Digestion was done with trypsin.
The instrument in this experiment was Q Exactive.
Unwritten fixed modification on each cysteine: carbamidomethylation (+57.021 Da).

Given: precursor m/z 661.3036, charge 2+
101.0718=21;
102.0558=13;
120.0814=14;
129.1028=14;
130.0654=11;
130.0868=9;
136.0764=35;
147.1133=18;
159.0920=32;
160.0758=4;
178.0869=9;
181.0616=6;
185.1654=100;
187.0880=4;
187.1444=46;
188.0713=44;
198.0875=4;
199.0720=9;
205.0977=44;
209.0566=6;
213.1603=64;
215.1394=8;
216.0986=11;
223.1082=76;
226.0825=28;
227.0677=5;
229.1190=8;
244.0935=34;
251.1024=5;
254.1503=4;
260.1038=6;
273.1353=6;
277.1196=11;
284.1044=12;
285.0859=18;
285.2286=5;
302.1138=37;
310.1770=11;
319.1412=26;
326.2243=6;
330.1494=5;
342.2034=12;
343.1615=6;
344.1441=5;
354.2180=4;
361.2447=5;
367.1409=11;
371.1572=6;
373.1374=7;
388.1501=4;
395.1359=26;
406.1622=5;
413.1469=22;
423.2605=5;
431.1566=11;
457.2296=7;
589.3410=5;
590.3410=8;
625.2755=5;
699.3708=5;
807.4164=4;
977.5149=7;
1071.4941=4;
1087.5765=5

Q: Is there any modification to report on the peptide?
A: None.

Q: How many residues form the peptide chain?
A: The peptide is 10 residues long.

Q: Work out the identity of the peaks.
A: 102.06 -> imm E, 120.08 -> imm F, 129.10 -> y1-H2O, 130.09 -> y1-NH3, 136.08 -> imm Y, 147.11 -> y1, 223.11 -> a2, 251.10 -> b2, 310.18 -> y2, 423.26 -> y3, 699.37 -> y5, 1071.49 -> y8

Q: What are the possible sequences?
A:
- SYNEEFELYK - 99%